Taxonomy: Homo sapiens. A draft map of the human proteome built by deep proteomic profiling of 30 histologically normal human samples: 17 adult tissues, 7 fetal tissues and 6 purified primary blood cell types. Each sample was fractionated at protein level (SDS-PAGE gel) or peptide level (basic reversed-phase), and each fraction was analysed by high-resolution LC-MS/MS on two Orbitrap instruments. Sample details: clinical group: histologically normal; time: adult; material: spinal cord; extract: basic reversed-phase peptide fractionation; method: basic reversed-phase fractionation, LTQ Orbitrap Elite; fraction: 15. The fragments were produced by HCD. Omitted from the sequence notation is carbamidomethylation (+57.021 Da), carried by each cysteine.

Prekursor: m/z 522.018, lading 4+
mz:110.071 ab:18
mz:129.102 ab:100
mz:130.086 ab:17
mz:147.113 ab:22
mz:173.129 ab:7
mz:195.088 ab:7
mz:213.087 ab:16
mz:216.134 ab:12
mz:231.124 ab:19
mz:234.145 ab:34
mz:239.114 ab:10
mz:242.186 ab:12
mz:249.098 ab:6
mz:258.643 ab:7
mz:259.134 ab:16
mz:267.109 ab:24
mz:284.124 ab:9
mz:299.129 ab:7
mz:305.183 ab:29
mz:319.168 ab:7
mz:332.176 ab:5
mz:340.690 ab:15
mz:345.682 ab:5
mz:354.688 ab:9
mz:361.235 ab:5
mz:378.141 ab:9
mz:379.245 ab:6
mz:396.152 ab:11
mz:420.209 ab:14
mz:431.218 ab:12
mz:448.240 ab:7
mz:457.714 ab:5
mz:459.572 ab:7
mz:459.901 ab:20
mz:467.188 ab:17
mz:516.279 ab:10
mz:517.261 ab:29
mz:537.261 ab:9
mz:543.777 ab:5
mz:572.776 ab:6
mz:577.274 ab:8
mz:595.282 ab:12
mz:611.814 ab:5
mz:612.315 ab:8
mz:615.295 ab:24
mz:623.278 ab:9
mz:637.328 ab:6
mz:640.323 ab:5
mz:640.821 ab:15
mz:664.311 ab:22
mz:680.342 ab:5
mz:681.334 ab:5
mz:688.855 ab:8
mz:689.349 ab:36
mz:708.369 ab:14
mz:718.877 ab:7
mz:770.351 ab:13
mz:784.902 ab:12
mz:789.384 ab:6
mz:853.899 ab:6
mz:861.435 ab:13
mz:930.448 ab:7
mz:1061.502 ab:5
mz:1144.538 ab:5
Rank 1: IKHEEAPGHRPTTNPN[+0.9840]ASK (firm, 99%)
Elemental formula: C88H141N29O30 | Theoretical neutral mass: 2084.0399 Da | Share of listed intensity explained: 74% | Bonds covered: 14 of 18 | Protein match: Cysteine and glycine-rich protein 1 (CSRP1, P21291) | Location: 90-108 | Taxon: Homo sapiens | Order taken from the database: I1-K2, P11-N14
Ion assignments:
mz:110.071 ab:18 = immonium H
mz:129.102 ab:100 = y1-18
mz:130.086 ab:17 = y1-17
mz:147.113 ab:22 = y1
mz:173.129 ab:7 = none
mz:195.088 ab:7 = int(GH)
mz:213.087 ab:16 = int(PN[+0.9840])
mz:216.134 ab:12 = y2-18
mz:231.124 ab:19 = none
mz:234.145 ab:34 = y2
mz:239.114 ab:10 = int(HE-28)
mz:242.186 ab:12 = b2
mz:249.098 ab:6 = int(HE-18)
mz:258.643 ab:7 = none
mz:259.134 ab:16 = y5(2+)
mz:267.109 ab:24 = int(HE)
mz:284.124 ab:9 = int(PN[+0.9840]A)
mz:299.129 ab:7 = none
mz:305.183 ab:29 = y3
mz:319.168 ab:7 = b5(2+)
mz:332.176 ab:5 = none
mz:340.690 ab:15 = none
mz:345.682 ab:5 = b6-18(2+)
mz:354.688 ab:9 = b6(2+)
mz:361.235 ab:5 = b3-18
mz:378.141 ab:9 = int(HEE-18)
mz:379.245 ab:6 = b3
mz:396.152 ab:11 = int(HEE)
mz:420.209 ab:14 = y4
mz:431.218 ab:12 = none
mz:448.240 ab:7 = int(PGHR)
mz:457.714 ab:5 = none
mz:459.572 ab:7 = none
mz:459.901 ab:20 = y13(3+)
mz:467.188 ab:17 = int(HEEA)
mz:516.279 ab:10 = none
mz:517.261 ab:29 = y5
mz:537.261 ab:9 = none
mz:543.777 ab:5 = y10(2+)
mz:572.776 ab:6 = none
mz:577.274 ab:8 = none
mz:595.282 ab:12 = none
mz:611.814 ab:5 = none
mz:612.315 ab:8 = y11(2+)
mz:615.295 ab:24 = y17(3+)
mz:623.278 ab:9 = none
mz:637.328 ab:6 = b5
mz:640.323 ab:5 = none
mz:640.821 ab:15 = y12(2+)
mz:664.311 ab:22 = none
mz:680.342 ab:5 = y13-18(2+)
mz:681.334 ab:5 = none
mz:688.855 ab:8 = none
mz:689.349 ab:36 = y13(2+)
mz:708.369 ab:14 = b6
mz:718.877 ab:7 = b13-18(2+)
mz:770.351 ab:13 = none
mz:784.902 ab:12 = b14(2+)
mz:789.384 ab:6 = y15(2+)
mz:853.899 ab:6 = y16(2+)
mz:861.435 ab:13 = none
mz:930.448 ab:7 = y9
mz:1061.502 ab:5 = none
mz:1144.538 ab:5 = none